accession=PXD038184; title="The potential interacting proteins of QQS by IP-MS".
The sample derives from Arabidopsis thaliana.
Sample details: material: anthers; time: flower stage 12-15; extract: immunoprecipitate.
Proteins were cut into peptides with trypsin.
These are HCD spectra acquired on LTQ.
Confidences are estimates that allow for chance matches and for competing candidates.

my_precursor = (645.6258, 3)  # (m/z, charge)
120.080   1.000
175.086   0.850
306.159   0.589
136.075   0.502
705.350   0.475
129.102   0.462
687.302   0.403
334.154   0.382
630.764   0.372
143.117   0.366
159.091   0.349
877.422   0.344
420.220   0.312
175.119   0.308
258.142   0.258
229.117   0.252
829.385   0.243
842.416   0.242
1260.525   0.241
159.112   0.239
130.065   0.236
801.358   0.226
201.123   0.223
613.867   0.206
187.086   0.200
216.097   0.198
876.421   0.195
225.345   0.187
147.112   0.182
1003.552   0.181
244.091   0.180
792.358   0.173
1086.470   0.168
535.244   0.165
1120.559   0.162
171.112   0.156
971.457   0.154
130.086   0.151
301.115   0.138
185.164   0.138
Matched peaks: y1 +R 175.119, y4 +STG 420.220, y5 +D 535.244, y7 +GI 705.350, y8 +H 842.416, y9 +E 971.457, y10 +D 1086.470, y11 +C(pam) 1260.525, y11(2+) 630.764, y12(2+) +I 687.302, y14(2+) +EV 801.358, b2 +FW 334.154, y14-H2O(2+) 792.358, a2 306.159, int(GI-CO) 143.117, int(GI) 171.112, int(EV-CO) 201.123, int(EV) 229.117, F immonium 120.080, W immonium 159.091
Peptide call: FWEVIC(pam)DEHGIDSTGR (90%)
Calculated mass: 1933.8629 Da
Share of listed intensity explained: 56%
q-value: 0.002
Observed mass: 1933.856 Da
Order taken from the database: F1-W2, E3-V4, G10-I11, S13-G15